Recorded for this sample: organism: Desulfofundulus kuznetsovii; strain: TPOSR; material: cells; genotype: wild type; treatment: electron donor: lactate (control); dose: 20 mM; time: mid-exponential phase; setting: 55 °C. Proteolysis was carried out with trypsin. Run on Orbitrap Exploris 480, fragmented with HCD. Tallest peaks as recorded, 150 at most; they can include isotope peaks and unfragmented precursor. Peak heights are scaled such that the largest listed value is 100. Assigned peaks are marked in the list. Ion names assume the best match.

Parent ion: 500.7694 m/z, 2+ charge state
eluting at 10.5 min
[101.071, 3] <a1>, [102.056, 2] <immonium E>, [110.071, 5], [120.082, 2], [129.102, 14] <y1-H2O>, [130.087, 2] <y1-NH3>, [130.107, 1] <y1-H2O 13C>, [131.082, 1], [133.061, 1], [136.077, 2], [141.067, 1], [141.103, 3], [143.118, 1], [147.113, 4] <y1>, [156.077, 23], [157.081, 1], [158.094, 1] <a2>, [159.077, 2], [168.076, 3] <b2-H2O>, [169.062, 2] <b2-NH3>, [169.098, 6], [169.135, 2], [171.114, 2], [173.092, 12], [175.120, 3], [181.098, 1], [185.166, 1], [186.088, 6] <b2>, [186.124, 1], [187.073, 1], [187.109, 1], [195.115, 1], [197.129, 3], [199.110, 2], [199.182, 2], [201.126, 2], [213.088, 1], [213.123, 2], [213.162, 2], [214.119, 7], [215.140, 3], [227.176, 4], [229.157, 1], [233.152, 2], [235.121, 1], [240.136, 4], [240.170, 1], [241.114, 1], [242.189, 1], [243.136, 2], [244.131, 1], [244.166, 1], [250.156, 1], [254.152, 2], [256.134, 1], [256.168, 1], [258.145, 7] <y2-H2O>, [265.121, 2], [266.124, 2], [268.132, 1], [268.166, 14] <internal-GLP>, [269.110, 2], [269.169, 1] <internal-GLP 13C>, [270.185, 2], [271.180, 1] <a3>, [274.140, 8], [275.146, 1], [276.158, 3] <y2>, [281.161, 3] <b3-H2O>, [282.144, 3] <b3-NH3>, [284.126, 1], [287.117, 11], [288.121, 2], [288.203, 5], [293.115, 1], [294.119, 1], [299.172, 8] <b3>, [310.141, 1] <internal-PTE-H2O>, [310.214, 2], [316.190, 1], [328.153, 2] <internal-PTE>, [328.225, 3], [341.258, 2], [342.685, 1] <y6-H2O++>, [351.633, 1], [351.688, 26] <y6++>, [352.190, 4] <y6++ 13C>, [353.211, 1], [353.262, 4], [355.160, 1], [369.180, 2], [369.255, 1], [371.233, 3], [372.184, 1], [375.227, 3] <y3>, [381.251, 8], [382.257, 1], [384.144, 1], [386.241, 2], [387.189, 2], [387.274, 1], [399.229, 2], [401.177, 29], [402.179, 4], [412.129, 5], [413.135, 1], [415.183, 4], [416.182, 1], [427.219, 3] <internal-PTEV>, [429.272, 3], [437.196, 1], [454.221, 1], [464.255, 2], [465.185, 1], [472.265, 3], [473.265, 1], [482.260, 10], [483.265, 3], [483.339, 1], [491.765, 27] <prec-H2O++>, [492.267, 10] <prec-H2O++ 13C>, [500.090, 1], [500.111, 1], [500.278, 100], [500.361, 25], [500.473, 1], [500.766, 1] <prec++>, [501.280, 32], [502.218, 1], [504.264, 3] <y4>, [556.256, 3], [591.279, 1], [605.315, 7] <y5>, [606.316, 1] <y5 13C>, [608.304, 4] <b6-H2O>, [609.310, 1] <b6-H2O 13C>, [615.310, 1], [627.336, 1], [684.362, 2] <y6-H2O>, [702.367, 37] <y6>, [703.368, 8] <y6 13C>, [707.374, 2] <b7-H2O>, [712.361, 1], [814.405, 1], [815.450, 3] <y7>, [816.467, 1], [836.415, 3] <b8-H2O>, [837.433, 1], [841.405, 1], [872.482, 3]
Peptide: QGLPTEVEK (confidence 0.99)
Modified residues: none
Monoisotopic mass: 999.5237 Da
Precursor mass error: +0.6 ppm
Share of listed intensity explained: 34%
Bond coverage: 7 of 8
From protein: 4-hydroxy-tetrahydrodipicolinate reductase (dapB, A0A1M6B6A5)
Position in protein: 169-177
Order not shown by the fragments: Q1-G2